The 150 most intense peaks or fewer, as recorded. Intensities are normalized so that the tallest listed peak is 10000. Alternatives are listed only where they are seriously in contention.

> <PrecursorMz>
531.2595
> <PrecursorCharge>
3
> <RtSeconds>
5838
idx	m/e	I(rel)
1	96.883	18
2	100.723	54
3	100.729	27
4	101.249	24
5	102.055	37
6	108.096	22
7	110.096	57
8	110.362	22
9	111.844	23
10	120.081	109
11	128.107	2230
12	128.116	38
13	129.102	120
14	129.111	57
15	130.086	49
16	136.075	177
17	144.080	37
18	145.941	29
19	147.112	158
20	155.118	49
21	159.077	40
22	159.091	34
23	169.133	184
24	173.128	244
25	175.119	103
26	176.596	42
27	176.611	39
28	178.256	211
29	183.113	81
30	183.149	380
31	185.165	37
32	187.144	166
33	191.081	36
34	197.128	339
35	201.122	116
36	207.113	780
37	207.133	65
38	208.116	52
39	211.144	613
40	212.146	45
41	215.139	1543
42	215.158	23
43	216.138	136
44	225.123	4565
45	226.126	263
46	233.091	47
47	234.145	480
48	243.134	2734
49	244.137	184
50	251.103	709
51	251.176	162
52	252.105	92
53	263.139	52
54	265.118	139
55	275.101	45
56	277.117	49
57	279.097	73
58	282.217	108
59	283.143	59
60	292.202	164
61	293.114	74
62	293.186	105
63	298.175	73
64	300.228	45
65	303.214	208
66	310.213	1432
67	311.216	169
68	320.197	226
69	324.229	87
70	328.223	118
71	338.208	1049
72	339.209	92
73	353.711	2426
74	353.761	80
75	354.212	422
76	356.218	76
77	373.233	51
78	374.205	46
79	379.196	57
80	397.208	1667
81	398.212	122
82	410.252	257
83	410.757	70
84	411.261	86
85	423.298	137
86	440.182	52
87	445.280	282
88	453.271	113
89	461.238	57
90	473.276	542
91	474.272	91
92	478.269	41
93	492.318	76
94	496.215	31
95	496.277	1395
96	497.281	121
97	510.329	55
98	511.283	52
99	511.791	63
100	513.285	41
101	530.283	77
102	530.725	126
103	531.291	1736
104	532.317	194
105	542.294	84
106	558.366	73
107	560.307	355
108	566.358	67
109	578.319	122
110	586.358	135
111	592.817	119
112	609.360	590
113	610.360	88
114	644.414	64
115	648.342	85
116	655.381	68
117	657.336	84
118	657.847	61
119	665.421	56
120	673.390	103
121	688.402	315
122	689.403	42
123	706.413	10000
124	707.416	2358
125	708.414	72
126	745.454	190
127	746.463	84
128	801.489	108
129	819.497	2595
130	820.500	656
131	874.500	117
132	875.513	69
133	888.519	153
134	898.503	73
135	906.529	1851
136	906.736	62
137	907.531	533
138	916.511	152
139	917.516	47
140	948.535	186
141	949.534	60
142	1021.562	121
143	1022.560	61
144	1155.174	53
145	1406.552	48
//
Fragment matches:
mz,ion
102.06,E immonium
120.08,F immonium
136.08,Y immonium
175.12,y1
251.10,a2
252.11,a2 iso1
279.10,b2
303.21,y2
373.23,y6²⁺
511.28,y8²⁺
592.82,y9²⁺
644.41,y5
648.34,y10-H2O²⁺
657.34,y10²⁺
745.45,y6
746.46,y6 iso1
874.50,y7
1021.56,y8
1022.56,y8 iso1
Peptide: DYEYFETILDKR
Chance of being right: 90%
Modifications: none
Monoisotopic mass: 1590.7566 Da
Error: +0.1 ppm
Explained intensity: 5%
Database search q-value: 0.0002
Precursor neutral mass: 1590.757 Da
Order taken from the database: D1-Y2, I8-D10

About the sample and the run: Sample details: organism: Saccharomyces cerevisiae. For digestion, trypsin was used. Peptide fragmentation: HCD.